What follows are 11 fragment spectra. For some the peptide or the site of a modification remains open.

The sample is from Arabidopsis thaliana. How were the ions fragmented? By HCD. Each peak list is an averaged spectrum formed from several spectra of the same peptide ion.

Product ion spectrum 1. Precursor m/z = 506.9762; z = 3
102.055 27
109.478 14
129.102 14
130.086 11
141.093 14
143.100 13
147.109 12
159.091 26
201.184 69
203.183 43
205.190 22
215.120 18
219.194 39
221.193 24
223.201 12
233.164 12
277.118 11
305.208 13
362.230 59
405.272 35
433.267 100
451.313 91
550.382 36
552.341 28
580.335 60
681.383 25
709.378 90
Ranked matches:
#1 [iTRAQ8plex]-GAFEFLVK[iTRAQ8plex] [confident, 99%]
Calculated mass: 1517.9067 Da
Share of listed intensity explained: 63%
Annotation:
- 451.313: y1
- 550.382: y2
- 362.230: b1
- 433.267: b2
- 580.335: b3
- 709.378: b4
- 405.272: a2
- 552.341: a3
- 681.383: a4
- 277.118: int. FE
- 102.055: E immonium
- 305.208: intact tag

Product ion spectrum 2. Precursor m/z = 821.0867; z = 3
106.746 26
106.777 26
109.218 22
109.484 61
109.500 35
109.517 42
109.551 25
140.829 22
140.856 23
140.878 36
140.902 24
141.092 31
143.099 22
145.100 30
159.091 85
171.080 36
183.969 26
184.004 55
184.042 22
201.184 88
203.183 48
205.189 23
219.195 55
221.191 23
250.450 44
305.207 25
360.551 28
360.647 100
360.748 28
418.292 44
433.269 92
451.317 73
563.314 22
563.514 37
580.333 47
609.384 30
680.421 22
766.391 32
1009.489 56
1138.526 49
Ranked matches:
#1 [iTRAQ8plex]-QFADNEELQSEWASAK[iTRAQ8plex] [confident, 99%]
Calculated mass: 2460.2382 Da
Share of listed intensity explained: 33%
Annotation:
- 451.317: y1
- 609.384: y3
- 680.421: y4
- 433.269: b1
- 580.333: b2
- 766.391: b4
- 1009.489: b6
- 1138.526: b7
- 563.314: b2-NH3
- 159.091: W immonium
- 305.207: intact tag

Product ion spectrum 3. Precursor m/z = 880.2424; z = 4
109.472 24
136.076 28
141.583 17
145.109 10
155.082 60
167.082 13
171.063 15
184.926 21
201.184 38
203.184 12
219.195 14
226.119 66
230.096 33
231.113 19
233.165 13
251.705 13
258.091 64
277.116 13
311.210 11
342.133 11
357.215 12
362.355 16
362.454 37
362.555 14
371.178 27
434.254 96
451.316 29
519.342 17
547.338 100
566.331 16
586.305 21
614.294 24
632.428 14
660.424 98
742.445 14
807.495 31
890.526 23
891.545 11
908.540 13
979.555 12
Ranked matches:
#1 [iTRAQ8plex]-ELLFTAPGALPC[Carbamidomethyl]LSGVILFEETLYQK[iTRAQ8plex] [probable, 90%]
Calculated mass: 3516.9403 Da
Share of listed intensity explained: 69%
Annotation:
- 451.316: y1
- 742.445: y3
- 434.254: b1
- 547.338: b2
- 660.424: b3
- 807.495: b4
- 908.540: b5
- 979.555: b6
- 890.526: b5-H2O
- 519.342: a2
- 632.428: a3
- 155.082: int. PG
- 226.119: int. APG
- 230.096: int. PC[Carbamidomethyl]-CO
- 258.091: int. PC[Carbamidomethyl]
- 277.116: int. FE
- 357.215: int. LSGV
- 371.178: int. LPC[Carbamidomethyl]
- 614.294: int. PC[Carbamidomethyl]LSGV
- 136.076: Y immonium

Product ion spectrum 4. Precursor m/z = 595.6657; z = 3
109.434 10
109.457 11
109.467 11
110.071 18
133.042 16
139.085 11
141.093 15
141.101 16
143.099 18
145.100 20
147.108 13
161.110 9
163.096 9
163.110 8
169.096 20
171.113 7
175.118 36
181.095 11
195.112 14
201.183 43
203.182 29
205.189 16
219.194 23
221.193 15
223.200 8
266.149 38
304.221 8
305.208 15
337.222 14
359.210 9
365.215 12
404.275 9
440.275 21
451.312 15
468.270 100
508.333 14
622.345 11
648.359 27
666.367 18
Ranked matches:
#1 [iTRAQ8plex]-YPTPPAVC[Carbamidomethyl]SGK[iTRAQ8plex] [probable, 90%]
Calculated mass: 1783.9752 Da
Share of listed intensity explained: 39%
Annotation:
- 451.312: y1
- 508.333: y2
- 468.270: b1
- 666.367: b3
- 648.359: b3-H2O
- 440.275: a1
- 266.149: int. PPA
- 365.215: int. PPAV
- 133.042: C(cam) immonium
- 305.208: intact tag

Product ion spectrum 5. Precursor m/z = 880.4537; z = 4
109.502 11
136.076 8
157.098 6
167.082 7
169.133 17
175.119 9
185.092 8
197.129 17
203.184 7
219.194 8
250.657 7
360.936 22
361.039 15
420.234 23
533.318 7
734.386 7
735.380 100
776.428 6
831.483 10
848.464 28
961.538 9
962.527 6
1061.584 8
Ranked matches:
#1 [iTRAQ8plex]-DLSDIIITPSPVMFQEDHDVWNVQLFR [probable, 90%]
Calculated mass: 3517.7858 Da
Share of listed intensity explained: 73%
Annotation:
- 175.119: y1
- 776.428: y6
- 962.527: y7
- 1061.584: y8
- 420.234: b1
- 533.318: b2
- 735.380: b4
- 848.464: b5
- 961.538: b6
- 157.098: int. PS-CO
- 167.082: int. PS-H2O
- 169.133: int. PV-CO
- 185.092: int. PS
- 197.129: int. PV

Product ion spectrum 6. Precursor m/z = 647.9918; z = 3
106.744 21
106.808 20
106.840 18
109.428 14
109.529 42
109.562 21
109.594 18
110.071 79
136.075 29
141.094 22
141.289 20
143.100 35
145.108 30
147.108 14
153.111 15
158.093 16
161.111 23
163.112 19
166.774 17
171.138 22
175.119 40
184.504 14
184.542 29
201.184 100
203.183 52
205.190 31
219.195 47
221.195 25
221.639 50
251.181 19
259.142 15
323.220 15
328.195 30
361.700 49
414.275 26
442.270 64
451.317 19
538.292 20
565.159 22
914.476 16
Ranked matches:
#1 [iTRAQ8plex]-HVNEEDGATFYVTR [probable, 90%]
Calculated mass: 1940.9535 Da
Share of listed intensity explained: 33%
Annotation:
- 175.119: y1
- 538.292: y4
- 914.476: y8
- 442.270: b1
- 221.639: b1++
- 328.195: b3++
- 158.093: y1-NH3
- 259.142: y2-NH3
- 414.275: a1
- 110.071: H immonium
- 136.075: Y immonium

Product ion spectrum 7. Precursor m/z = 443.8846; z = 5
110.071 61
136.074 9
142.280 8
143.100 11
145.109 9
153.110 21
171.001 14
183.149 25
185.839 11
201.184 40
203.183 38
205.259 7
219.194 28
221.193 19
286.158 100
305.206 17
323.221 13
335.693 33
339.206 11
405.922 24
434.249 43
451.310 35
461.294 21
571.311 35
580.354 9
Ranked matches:
#1 [iTRAQ8plex]-EHVIK[iTRAQ8plex]PIIPEK[iTRAQ8plex] [confident, 99%]
Calculated mass: 2214.3868 Da
Share of listed intensity explained: 57%
Annotation:
- 451.310: y1
- 580.354: y2
- 339.206: y3++
- 434.249: b1
- 571.311: b2
- 286.158: b2++
- 335.693: b3++
- 405.922: b5+++
- 110.071: H immonium
- 305.206: intact tag

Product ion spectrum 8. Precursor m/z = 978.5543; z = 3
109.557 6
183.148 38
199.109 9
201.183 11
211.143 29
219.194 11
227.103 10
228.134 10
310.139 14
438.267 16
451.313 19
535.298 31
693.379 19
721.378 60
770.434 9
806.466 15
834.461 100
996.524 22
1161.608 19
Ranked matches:
#1 [iTRAQ8plex]-TEWLPTEIIPIINIPEFGDK[iTRAQ8plex] [probable, 90%]
Calculated mass: 2932.6411 Da
Share of listed intensity explained: 91%
Annotation:
- 451.313: y1
- 770.434: y4
- 996.524: y6
- 535.298: b2
- 721.378: b3
- 834.461: b4
- 1161.608: b7
- 693.379: a3
- 806.466: a4
- 183.148: int. LP-CO
- 199.109: int. PT
- 211.143: int. LP
- 227.103: int. PE
- 228.134: int. IN
- 438.267: int. PIIN

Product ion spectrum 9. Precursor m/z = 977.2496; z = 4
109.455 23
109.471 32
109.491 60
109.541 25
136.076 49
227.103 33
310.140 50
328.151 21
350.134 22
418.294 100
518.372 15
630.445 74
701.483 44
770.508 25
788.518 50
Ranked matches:
#1 [iTRAQ8plex]-LVLASPETATDADYAAILGVIGHEYFHNWTGNR [possible, 60%]
Annotation:
- 418.294: b1
- 630.445: b3
- 701.483: b4
- 788.518: b5
- 770.508: b5-H2O
- 227.103: int. PE
- 310.140: int. PET-H2O
- 328.151: int. PET
- 350.134: int. ADY
- 136.076: Y immonium

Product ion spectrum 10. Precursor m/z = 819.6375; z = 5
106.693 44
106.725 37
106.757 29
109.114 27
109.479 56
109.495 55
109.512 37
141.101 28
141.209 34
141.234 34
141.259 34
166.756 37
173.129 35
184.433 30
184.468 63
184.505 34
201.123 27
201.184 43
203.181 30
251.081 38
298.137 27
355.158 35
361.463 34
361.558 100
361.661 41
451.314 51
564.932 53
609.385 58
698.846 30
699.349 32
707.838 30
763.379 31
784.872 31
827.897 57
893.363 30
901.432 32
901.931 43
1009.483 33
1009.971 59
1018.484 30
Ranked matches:
#1 [iTRAQ8plex]-NDDEDAK[iTRAQ8plex]EEFFSLVTVAEIPAEGLSGLGTK[iTRAQ8plex] [probable, 90%]
Calculated mass: 4093.1511 Da
Share of listed intensity explained: 34%
Annotation:
- 451.314: y1
- 609.385: y3
- 893.363: b5
- 698.846: b7++
- 763.379: b8++
- 827.897: b9++
- 901.432: b10++
- 1018.484: b12++
- 1009.483: b12-H2O++
- 1009.971: b12-NH3++
- 298.137: int. PAE
- 355.158: int. PAEG
- 699.349: b7++ isotope
- 901.931: b10++ isotope

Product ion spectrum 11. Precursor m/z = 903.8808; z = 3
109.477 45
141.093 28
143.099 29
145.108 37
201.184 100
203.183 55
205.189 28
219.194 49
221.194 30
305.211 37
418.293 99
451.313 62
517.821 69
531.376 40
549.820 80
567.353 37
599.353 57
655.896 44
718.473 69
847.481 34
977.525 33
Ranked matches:
#1 [iTRAQ8plex]-IINSDEIQSVVNPIK[iTRAQ8plex]K[iTRAQ8plex] [probable, 90%]
Calculated mass: 2708.6204 Da
Share of listed intensity explained: 26%
Annotation:
- 451.313: y1
- 418.293: b1
- 531.376: b2
- 847.481: b5
- 305.211: intact tag